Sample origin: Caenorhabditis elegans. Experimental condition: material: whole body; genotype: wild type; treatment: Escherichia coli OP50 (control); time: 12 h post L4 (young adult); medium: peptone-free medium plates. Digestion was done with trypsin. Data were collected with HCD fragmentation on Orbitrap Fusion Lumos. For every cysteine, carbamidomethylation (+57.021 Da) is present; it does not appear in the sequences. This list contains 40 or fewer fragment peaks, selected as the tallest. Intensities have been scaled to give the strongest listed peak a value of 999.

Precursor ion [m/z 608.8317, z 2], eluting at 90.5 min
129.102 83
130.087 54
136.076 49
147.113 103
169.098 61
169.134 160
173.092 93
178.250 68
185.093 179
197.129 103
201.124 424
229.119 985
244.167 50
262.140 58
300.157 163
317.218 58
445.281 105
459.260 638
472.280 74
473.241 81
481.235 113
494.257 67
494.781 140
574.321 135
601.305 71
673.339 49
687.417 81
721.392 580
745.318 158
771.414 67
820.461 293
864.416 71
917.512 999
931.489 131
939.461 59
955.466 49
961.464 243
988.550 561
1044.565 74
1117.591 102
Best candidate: VEAPVFEQGLK (confidence 0.99)
Cleavages seen: 9 of 10; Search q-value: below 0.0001; Protein: Muscle M-line assembly protein unc-89 (unc-89, O01761); Order taken from the database: G9-L10
Annotation: 917.512 [y(8)]; 229.119 [b(2)]; 459.260 [y(8)++]; 721.392 [y(6)]; 988.550 [y(9)]; 201.124 [a(2)]; 820.461 [y(7)]; 300.157 [b(3)]; 169.134 [internal PV-CO]; 494.781 [y(9)++]; 574.321 [y(5)]; 445.281 [y(4)]; 147.113 [y(1)]; 197.129 [internal PV]; 1117.591 [y(10)]; 129.102 [y(1)-H2O]; 473.241 [internal PVFE]; 169.098 [internal AP]; 939.461 [b(9)-H2O]; 317.218 [y(3)]; 130.087 [y(1)-NH3]